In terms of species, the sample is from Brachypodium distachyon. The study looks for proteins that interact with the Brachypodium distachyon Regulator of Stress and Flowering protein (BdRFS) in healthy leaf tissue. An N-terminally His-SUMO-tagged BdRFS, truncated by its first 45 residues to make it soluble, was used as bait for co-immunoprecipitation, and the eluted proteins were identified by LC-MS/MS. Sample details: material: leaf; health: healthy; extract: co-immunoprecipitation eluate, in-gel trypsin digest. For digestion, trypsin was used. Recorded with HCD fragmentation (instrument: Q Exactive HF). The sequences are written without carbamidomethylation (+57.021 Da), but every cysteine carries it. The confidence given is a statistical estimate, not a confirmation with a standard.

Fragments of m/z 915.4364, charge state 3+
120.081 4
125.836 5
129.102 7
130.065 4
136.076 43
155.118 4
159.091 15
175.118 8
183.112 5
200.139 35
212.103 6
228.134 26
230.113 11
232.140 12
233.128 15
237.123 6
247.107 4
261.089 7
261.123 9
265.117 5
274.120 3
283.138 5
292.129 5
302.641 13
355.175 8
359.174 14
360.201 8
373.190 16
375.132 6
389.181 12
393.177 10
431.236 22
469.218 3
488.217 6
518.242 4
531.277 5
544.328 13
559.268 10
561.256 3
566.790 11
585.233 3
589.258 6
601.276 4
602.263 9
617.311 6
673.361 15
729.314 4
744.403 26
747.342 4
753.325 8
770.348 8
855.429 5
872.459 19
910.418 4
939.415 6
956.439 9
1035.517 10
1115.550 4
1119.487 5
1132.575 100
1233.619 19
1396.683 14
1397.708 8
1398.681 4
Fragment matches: 175.118 = y(1); 232.140 = y(2); 360.201 = y(3); 431.236 = y(4); 673.361 = y(6); 744.403 = y(7); 872.459 = y(8); 1035.517 = y(9); 1132.575 = y(10); 566.790 = y(10)++; 1233.619 = y(11); 617.311 = y(11)++; 1396.683 = y(12); 228.134 = b(2); 359.174 = b(3); 488.217 = b(4); 602.263 = b(5); 770.348 = b(7); 956.439 = b(8); 1119.487 = b(9); 855.429 = y(8)-NH3; 1115.550 = y(10)-NH3; 585.233 = b(5)-NH3; 753.325 = b(7)-NH3; 200.139 = a(2); 212.103 = internal-NP; 230.113 = internal-TQ; 233.128 = internal-PY-CO; 237.123 = internal-YT-CO; 247.107 = internal-YT-H2O; 261.089 = internal-ME; 261.123 = internal-PY; 265.117 = internal-YT; 283.138 = internal-NPA; 292.129 = internal-QY; 355.175 = internal-PAW; 375.132 = internal-MEN; 389.181 = internal-PYQ; 393.177 = internal-YTQ; 469.218 = internal-NPAW; 518.242 = internal-PAWY; 589.258 = internal-PYQAE; 747.342 = internal-PAWYTQ; 136.076 = imm. Y; 159.091 = imm. W
Candidate sequences:
#1 NLMENPAWYTQYTPYQAEIAQGR	99%
Mods: none | Formula: C123H178N32O38S | Theoretical neutral mass: 2743.2701 Da | Intensity explained: 83% | Bonds covered: 18 of 22 | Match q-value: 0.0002 | From protein: Glycine cleavage system P protein (LOC100845191, I1HQW3) | Residues: 160-182 | Taxon: Brachypodium distachyon | Neutral mass: 2743.287 Da | Order taken from the database: N1-L2, P6-A7, T10-Q11, E18-I19